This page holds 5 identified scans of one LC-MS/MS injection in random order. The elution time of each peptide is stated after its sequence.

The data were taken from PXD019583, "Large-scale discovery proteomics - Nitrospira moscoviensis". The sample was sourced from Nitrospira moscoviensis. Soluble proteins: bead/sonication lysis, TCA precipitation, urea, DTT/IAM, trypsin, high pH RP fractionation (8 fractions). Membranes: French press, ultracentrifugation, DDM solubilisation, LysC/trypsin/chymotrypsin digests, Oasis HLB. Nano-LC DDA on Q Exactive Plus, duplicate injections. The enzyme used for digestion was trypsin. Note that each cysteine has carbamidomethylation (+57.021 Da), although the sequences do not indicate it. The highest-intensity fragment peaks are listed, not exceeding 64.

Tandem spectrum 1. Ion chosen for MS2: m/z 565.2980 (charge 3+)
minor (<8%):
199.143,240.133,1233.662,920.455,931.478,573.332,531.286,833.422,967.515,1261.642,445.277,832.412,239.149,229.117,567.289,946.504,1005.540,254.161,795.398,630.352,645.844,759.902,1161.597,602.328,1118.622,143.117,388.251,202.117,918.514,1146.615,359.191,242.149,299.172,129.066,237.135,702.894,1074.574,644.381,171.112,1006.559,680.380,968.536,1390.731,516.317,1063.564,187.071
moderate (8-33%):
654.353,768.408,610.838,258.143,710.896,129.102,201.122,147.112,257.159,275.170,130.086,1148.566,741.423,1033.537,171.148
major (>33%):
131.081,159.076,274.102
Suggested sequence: SADLSPRPEPAGAGLQK, 99%
Peak labels: y1 147.11, y2 275.17, y3 388.25, y4 445.28, y6 573.33, y8 741.42, y10 967.52, y12^2+ 610.84, y13^2+ 654.35, y14^2+ 710.90, y15^2+ 768.41, b2 159.08, b3 274.10, y1-18 129.10, y1-17 130.09, y2-18 257.16, y2-17 258.14, y12-17^2+ 602.33, y13-17^2+ 645.84, y15-17^2+ 759.90, a2 131.08, int(AG) 129.07, int(GL-28) 143.12, int(GL) 171.11, int(AD) 187.07, int(LS) 201.12, int(DL) 229.12, int(LQ) 242.15, int(PR) 254.16, int(GLQ) 299.17
tR = 30.5 min

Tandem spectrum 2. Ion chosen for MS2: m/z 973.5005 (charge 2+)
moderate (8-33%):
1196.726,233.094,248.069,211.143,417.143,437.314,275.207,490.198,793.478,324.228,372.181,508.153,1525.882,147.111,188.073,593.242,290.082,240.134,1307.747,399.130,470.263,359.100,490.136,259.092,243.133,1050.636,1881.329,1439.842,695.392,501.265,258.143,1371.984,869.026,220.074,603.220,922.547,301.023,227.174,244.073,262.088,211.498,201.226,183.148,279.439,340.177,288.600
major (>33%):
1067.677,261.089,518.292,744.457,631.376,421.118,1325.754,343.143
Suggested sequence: MECSLEEPLILINEKK, 99%
Peak labels: y1 147.11, y2 275.21, y4 518.29, y5 631.38, y6 744.46, y9 1067.68, y10 1196.73, y11 1325.75, y13 1525.88, b2 261.09, b3 421.12, b4 508.15, y4-17 501.27, y11-18 1307.75, b4-18 490.14, b5-18 603.22, a2 233.09, int(PL-28) 183.15, int(PL) 211.14, int(CS-28) 220.07, int(LI) 227.17, int(EK-18) 240.13, int(LE) 243.13, int(CS) 248.07, int(EK) 258.14, int(EE) 259.09, int(EC) 290.08, int(PLI) 324.23, int(LINE) 470.26, int(ECSL) 490.20
tR = 71.8 min

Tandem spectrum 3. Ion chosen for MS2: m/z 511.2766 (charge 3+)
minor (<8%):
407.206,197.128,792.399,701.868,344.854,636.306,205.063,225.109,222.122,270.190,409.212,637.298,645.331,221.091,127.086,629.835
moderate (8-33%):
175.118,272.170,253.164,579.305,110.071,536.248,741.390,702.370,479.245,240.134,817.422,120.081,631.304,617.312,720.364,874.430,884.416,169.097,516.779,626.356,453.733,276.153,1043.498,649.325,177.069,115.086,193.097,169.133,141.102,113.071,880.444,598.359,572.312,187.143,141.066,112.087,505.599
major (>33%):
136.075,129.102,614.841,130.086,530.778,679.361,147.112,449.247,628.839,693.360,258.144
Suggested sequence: IRLNEDRYPVEK, 99%
Peak labels: y1 147.11, y2 276.15, y7^2+ 453.73, b2 270.19, b5 626.36, b6 741.39, b7^2+ 449.25, b8^2+ 530.78, b9^2+ 579.31, b10^2+ 628.84, b11^2+ 693.36, y1-18 129.10, y1-17 130.09, y2-18 258.14, b2-17 253.16, b2-17^2+ 127.09, parent-17^3+ 505.60, int(PV-28) 169.13, int(PV) 197.13, imm R-17 112.09, imm Y 136.08
tR = 27.3 min

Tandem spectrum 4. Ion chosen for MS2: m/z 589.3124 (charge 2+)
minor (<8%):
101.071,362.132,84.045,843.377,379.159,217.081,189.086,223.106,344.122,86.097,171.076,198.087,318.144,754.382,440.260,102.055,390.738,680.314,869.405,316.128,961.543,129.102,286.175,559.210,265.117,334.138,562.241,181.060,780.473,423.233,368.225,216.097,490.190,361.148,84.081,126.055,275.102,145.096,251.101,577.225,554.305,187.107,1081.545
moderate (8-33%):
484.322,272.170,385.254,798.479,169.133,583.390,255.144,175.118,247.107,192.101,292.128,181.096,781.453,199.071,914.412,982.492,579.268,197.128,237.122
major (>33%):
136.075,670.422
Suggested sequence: ESYQSVVLPR, 99%
Peak labels: y1 175.12, y2 272.17, y3 385.25, y4 484.32, y5 583.39, y6 670.42, y7 798.48, y8 961.54, b2 217.08, y2-17 255.14, y3-17 368.23, y7-18 780.47, y7-17 781.45, y7-18^2+ 390.74, b2-18 199.07, b3-18 362.13, b4-18 490.19, b5-18 577.23, a1 102.06, a2 189.09, int(SV) 187.11, int(QS-18) 198.09, int(QS) 216.10, int(SY-28) 223.11, int(SY) 251.10, int(SVV) 286.18, int(YQ) 292.13, int(SYQ-18) 361.15, int(SYQ) 379.16, imm E-18 84.05, imm L/I 86.10, imm Q 101.07, imm Y 136.08
Looks chimeric with: YTAYTPCFR (2+, m/z 589.77): b2 265.12, y4 579.27, y5 680.31, y6 843.38, y7 914.41
tR = 45.2 min

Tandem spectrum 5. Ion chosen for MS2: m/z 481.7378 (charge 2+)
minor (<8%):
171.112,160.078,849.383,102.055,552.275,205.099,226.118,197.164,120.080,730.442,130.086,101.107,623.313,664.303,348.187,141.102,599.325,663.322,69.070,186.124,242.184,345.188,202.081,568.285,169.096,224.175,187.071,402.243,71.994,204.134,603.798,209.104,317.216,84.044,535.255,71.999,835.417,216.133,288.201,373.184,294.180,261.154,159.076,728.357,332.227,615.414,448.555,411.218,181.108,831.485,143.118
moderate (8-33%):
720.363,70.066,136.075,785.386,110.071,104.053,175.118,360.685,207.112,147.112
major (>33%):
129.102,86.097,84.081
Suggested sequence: IGENM[Oxidation]NIR, 99%
Peak labels: y1 175.12, y2 288.20, y3 402.24, y5 663.32, y7 849.38, b2 171.11, y5-64 599.33, y7-64 785.39, a2 143.12, imm E-18 84.04, imm L/I 86.10, imm E 102.06, imm M 104.05
Looks chimeric with: KLPAGFSNK (2+, m/z 481.27): y1 147.11, b2 242.18, y2 261.15, y3 348.19, y5 552.28, y6 623.31, y7 720.36
tR = 15.6 min